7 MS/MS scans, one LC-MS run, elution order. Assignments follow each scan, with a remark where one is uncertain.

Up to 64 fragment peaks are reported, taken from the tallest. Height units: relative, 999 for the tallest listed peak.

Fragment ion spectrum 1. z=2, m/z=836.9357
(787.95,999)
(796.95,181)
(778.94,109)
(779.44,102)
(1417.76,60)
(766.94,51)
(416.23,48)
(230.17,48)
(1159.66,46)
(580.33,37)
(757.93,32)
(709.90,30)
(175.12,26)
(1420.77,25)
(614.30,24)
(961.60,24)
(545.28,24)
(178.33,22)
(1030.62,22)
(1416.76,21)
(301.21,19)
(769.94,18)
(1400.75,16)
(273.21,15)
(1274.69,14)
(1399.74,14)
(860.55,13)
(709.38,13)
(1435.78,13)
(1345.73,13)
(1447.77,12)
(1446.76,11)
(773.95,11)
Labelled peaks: 175.12 -> y1, 860.55 -> y6, 961.60 -> y7, 301.21 -> b1, 416.23 -> b2, 545.28 -> b3, 1030.62 -> y8-H3PO4, 1159.66 -> y9-H3PO4, 580.33 -> y9-H3PO4++, 1274.69 -> y10-H3PO4, 614.30 -> b4-H3PO4, 273.21 -> a1, 787.95 -> precursor-H3PO4++, 230.17 -> cleaved tag
Sequence: [+229.1629]-ADES[+79.9663]TGSIAK[+229.1629]R
Assignment confidence: confident, 98%
Bonds covered: 6 of 10
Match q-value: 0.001
Residues whose order the peaks leave open: G6-K10

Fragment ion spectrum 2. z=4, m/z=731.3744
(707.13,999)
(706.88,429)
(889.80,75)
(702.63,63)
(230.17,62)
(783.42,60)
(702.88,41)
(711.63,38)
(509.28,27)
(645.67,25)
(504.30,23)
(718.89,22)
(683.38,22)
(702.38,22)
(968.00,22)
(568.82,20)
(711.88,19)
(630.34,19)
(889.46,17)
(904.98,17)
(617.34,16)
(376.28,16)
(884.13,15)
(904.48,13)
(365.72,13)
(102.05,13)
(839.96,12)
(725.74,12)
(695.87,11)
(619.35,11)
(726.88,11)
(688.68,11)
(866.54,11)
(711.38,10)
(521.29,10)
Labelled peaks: 504.30 -> b4++, 568.82 -> b5++, 619.35 -> b6++, 683.38 -> b7++, 718.89 -> b8++, 783.42 -> b9++, 839.96 -> b10++, 904.48 -> b11++, 365.72 -> y4-H3PO4++, 102.05 -> Imm-E, 230.17 -> cleaved tag, 904.98 -> b11++ 13C
Sequence: [+229.1629]-QK[+229.1629]YEETQAELEASQK[+229.1629]ES[+79.9663]R selected as M+1
Assignment confidence: possible, 40%
Alternatives: [+229.1629]-QK[+229.1629]YEETQAELEAS[+79.9663]Q[+0.9840]K[+229.1629]ESR (unlikely, 35%); [+229.1629]-QK[+229.1629]YEETQAELEAS[+79.9663]QK[+229.1629]ESR selected as M+1 (unlikely, 5%)
Protein: Myosin-4 (Myh4, Q5SX39)

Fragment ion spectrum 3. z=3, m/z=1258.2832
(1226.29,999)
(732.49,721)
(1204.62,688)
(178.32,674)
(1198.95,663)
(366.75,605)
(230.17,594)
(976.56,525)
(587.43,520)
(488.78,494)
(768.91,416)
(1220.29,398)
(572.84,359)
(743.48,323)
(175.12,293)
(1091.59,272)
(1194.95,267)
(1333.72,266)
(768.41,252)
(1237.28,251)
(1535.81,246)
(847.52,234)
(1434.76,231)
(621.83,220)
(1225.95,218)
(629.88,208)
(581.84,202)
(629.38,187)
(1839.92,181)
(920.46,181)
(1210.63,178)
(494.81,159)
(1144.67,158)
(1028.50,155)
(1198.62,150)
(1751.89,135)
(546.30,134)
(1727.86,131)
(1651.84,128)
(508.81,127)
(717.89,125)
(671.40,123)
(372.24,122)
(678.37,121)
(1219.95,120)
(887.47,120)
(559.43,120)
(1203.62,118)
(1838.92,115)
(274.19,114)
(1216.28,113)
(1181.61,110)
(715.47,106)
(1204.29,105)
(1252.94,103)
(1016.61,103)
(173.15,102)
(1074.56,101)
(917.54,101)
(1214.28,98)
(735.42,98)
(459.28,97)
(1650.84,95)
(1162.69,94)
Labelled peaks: 175.12 -> y1, 274.19 -> y2, 732.49 -> y4, 366.75 -> y4++, 847.52 -> y5, 976.56 -> y6, 488.78 -> y6++, 1091.59 -> y7, 546.30 -> y7++, 1333.72 -> y9, 1434.76 -> y10, 717.89 -> y10++, 1535.81 -> y11, 768.41 -> y11++, 587.43 -> b1, 621.83 -> b7++, 678.37 -> b8++, 715.47 -> y4-NH3, 1074.56 -> y7-NH3, 743.48 -> b3-H3PO4, 372.24 -> b3-H3PO4++, 917.54 -> b5-H3PO4, 459.28 -> b5-H3PO4++, 1016.61 -> b6-H3PO4, 508.81 -> b6-H3PO4++, 1144.67 -> b7-H3PO4, 572.84 -> b7-H3PO4++, 629.38 -> b8-H3PO4++, 559.43 -> a1, 230.17 -> cleaved tag, 629.88 -> b8-H3PO4++ 13C, 768.91 -> y11++ 13C
Sequence: [+229.1629]-K[+229.1629]SS[+79.9663]SSVQLM[+15.9949]ESSESTNTTIEDEDTK[+229.1629]VR selected as M+1
Assignment confidence: likely, 80%
Alternatives: [+229.1629]-K[+229.1629]S[+79.9663]SSSVQLM[+15.9949]ESSESTNTTIEDEDTK[+229.1629]VR selected as M+1 (unlikely, 10%)
The doubt is over which residue is modified.
Protein: Isoform Alpha KAP of Calcium/calmodulin-dependent protein kinase type II subunit alpha (Camk2a, P11798-2)

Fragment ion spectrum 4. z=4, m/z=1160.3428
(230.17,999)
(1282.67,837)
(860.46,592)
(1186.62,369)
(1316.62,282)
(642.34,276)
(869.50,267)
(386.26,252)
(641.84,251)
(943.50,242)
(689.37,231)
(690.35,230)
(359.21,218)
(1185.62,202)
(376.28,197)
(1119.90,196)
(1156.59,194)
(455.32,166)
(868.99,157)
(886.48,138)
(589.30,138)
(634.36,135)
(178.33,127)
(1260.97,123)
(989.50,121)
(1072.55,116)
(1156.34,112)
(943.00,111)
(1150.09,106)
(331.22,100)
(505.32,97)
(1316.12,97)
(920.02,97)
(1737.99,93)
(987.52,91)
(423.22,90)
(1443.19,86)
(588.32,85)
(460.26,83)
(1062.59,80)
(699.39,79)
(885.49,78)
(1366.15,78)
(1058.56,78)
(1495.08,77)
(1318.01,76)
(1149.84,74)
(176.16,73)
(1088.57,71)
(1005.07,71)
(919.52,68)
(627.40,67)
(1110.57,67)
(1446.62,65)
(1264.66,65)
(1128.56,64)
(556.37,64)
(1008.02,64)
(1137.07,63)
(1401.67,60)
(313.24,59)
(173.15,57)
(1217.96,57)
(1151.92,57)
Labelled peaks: 376.28 -> y1, 505.32 -> y2, 634.36 -> y3, 860.46 -> y5, 989.50 -> y6, 1088.57 -> y7, 1185.62 -> y8, 1282.67 -> y9, 641.84 -> y9++, 868.99 -> y11++, 919.52 -> y12++, 1217.96 -> y26+++, 359.21 -> b1, 460.26 -> b2, 589.30 -> b3, 690.35 -> b4, 886.48 -> b6, 987.52 -> b7, 1058.56 -> b8, 1186.62 -> b9, 885.49 -> b12++, 943.00 -> b13++, 1316.12 -> b19++, 1151.92 -> b25+++, 1264.66 -> y9-H2O, 1443.19 -> b22-NH3++, 331.22 -> a1, 423.22 -> PPVE internal, 455.32 -> PK[+229.1629] internal, 556.37 -> TPK[+229.1629] internal, 627.40 -> ATPK[+229.1629] internal, 699.39 -> PK[+229.1629]ED internal, 230.17 -> cleaved tag, 642.34 -> y9++ 13C, 869.50 -> y11++ 13C, 920.02 -> y12++ 13C, 943.50 -> b13++ 13C, 1316.62 -> b19++ 13C
Sequence: [+229.1629]-ETQ[+0.9840]TPVTAQPK[+229.1629]EDEEEEDDVATPK[+229.1629]PPVEPEEEK[+229.1629]
Assignment confidence: probable, 95%
Bonds covered: 21 of 32
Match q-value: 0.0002
Protein: Cytoplasmic dynein 1 intermediate chain 2 (Dync1i2, O88487)
Residues whose order the peaks leave open: P5-V6, P10-E12, E14-D19, V20-A21, P23-K24, P29-E30

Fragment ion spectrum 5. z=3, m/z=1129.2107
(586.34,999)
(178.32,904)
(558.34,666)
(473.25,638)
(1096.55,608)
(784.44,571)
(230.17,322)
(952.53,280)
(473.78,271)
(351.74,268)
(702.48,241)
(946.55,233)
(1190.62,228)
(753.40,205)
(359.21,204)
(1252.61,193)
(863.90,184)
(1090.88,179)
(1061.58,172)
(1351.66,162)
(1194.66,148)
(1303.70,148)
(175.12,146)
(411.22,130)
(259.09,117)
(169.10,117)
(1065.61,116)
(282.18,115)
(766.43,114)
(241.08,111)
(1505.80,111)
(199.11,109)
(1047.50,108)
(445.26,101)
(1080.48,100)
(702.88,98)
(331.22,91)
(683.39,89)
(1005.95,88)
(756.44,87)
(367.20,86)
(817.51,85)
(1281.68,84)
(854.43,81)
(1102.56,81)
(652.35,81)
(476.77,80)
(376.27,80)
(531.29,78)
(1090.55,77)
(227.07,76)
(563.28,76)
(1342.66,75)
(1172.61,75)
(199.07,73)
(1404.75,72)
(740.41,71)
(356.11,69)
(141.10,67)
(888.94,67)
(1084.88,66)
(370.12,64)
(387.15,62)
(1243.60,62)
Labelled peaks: 175.12 -> y1, 702.48 -> y4, 351.74 -> y4++, 817.51 -> y5, 946.55 -> y6, 473.78 -> y6++, 1061.58 -> y7, 531.29 -> y7++, 1190.62 -> y8, 1303.70 -> y9, 652.35 -> y9++, 1404.75 -> y10, 702.88 -> y10++, 1505.80 -> y11, 753.40 -> y11++, 854.43 -> y13++, 359.21 -> b1, 473.25 -> b2, 586.34 -> b3, 683.39 -> b4, 784.44 -> b5, 952.53 -> b7, 1065.61 -> b8, 1194.66 -> b9, 1281.68 -> b10, 1172.61 -> y8-H2O, 888.94 -> y14-H2O++, 1047.50 -> y17-H3PO4++, 1252.61 -> y21-H3PO4++, 1351.66 -> y23-H3PO4++, 766.43 -> b5-H2O, 331.22 -> a1, 445.26 -> a2, 558.34 -> a3, 756.44 -> a5, 1096.55 -> precursor-H3PO4+++, 141.10 -> PA-CO internal, 169.10 -> PA internal, 199.11 -> PT internal, 282.18 -> PAL internal, 367.20 -> PTPA internal, 411.22 -> PALE internal, 230.17 -> cleaved tag
Sequence: [+229.1629]-ENIPTPALEST[+79.9663]ESSN[+0.9840]TTIEDEDVK[+229.1629]AR
Assignment confidence: probable, 90%
Bonds covered: 19 of 25
Protein: Calcium/calmodulin-dependent protein kinase II, delta (Camk2d, F6RWZ9)
Residues whose order the peaks leave open: P6-A7, T11-S13, S14-N15, V23-A25

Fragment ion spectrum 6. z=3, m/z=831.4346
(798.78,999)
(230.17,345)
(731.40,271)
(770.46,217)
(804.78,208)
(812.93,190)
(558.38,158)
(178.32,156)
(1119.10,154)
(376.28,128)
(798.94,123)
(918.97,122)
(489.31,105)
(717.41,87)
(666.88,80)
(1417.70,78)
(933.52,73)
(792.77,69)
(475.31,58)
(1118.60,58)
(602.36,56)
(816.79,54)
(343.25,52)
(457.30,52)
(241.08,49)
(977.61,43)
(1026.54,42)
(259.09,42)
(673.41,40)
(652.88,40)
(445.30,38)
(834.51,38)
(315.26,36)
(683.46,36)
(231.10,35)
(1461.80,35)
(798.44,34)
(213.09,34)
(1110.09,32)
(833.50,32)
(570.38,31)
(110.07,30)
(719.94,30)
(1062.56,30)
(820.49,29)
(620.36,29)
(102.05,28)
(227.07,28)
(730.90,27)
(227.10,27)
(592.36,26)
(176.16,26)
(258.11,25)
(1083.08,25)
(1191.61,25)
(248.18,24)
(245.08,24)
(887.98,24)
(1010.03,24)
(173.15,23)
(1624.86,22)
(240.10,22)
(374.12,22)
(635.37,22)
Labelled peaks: 376.28 -> y1, 343.25 -> b1, 457.30 -> b2, 620.36 -> b3, 977.61 -> b4, 489.31 -> b4++, 602.36 -> b6++, 666.88 -> b7++, 1461.80 -> b8, 731.40 -> b8++, 1624.86 -> b9, 812.93 -> b9++, 918.97 -> b11++, 445.30 -> y2-H3PO4, 558.38 -> y3-H3PO4, 673.41 -> y4-H3PO4, 770.46 -> y5-H3PO4, 933.52 -> y6-H3PO4, 1062.56 -> y7-H3PO4, 1191.61 -> y8-H3PO4, 1417.70 -> y10-H3PO4, 887.98 -> y11-H3PO4++, 1026.54 -> y13-H3PO4++, 1010.03 -> b13-H3PO4++, 315.26 -> a1, 592.36 -> a3, 798.78 -> precursor-H3PO4+++, 213.09 -> PD internal, 227.10 -> PQ[+0.9840] internal, 231.10 -> Q[+0.9840]E-CO internal, 241.08 -> Q[+0.9840]E-H2O internal, 259.09 -> Q[+0.9840]E internal, 635.37 -> NYK[+229.1629] internal, 102.05 -> Imm-E, 230.17 -> cleaved tag
Sequence: [+229.1629]-LNYK[+229.1629]PQ[+0.9840]EEYPDLS[+79.9663]K[+229.1629]
Assignment confidence: probable, 90%
Bonds covered: 10 of 13
Protein: Creatine kinase M-type (Ckm, P07310)
Residues whose order the peaks leave open: P5-Q6, P10-D11, L12-S13

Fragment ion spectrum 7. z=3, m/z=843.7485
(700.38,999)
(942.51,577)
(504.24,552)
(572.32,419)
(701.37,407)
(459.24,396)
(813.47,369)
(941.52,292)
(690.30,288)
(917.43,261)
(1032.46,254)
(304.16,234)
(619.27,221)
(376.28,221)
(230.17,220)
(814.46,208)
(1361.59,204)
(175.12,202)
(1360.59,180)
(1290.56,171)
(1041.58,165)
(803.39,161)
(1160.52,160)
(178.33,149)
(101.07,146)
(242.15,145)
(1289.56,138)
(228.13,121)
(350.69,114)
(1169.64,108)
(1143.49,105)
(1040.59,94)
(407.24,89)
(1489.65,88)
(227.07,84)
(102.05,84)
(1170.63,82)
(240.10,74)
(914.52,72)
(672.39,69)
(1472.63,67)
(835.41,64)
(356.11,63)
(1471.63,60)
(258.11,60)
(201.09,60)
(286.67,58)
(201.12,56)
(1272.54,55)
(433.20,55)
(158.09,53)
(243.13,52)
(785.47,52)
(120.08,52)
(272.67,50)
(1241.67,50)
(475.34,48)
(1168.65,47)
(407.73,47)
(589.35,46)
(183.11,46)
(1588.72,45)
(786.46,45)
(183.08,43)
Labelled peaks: 175.12 -> y1, 304.16 -> y2, 433.20 -> y3, 504.24 -> y4, 619.27 -> y5, 690.30 -> y6, 803.39 -> y7, 917.43 -> y8, 1032.46 -> y9, 1160.52 -> y10, 1289.56 -> y11, 1360.59 -> y12, 459.24 -> b2, 572.32 -> b3, 700.38 -> b4, 813.47 -> b5, 941.52 -> b6, 1040.59 -> b7, 1168.65 -> b8, 158.09 -> y1-NH3, 1143.49 -> y10-NH3, 1272.54 -> y11-NH3, 1471.63 -> y13-NH3, 672.39 -> a4, 785.47 -> a5, 183.08 -> AE-H2O internal, 201.09 -> AE internal, 228.13 -> QV internal, 240.10 -> EQ-H2O internal, 242.15 -> LQ internal, 258.11 -> EQ internal, 101.07 -> Imm-Q, 102.05 -> Imm-E, 230.17 -> cleaved tag, 1290.56 -> y11 13C, 1361.59 -> y12 13C, 1472.63 -> y13-NH3 13C
Sequence: [+229.1629]-NDLQLQVQAEQDNLADAEER selected as M+1
Assignment confidence: possible, 50%
Alternatives: [+229.1629]-NDLQLQVQ[+0.9840]AEQDNLADAEER (unlikely, 30%); [+229.1629]-NDLQLQ[+0.9840]VQAEQDNLADAEER (unlikely, 5%)
Protein: Myosin-7 (Myh7, Q91Z83)

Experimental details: The sample was sourced from Mus musculus. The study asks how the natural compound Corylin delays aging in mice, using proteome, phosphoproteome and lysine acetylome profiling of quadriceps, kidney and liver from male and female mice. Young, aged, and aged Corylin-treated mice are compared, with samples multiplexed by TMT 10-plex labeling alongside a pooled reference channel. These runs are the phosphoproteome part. The sample: strain: C57BL/6J; material: quadriceps muscle; extract: TiO2 phosphopeptide enrichment (acetyl-lysine flow-through); sex: female; mixed groups: young, aged, aged + Corylin, pooled reference. Enzymatic digestion was performed using trypsin. The spectra were recorded on Orbitrap Fusion Lumos.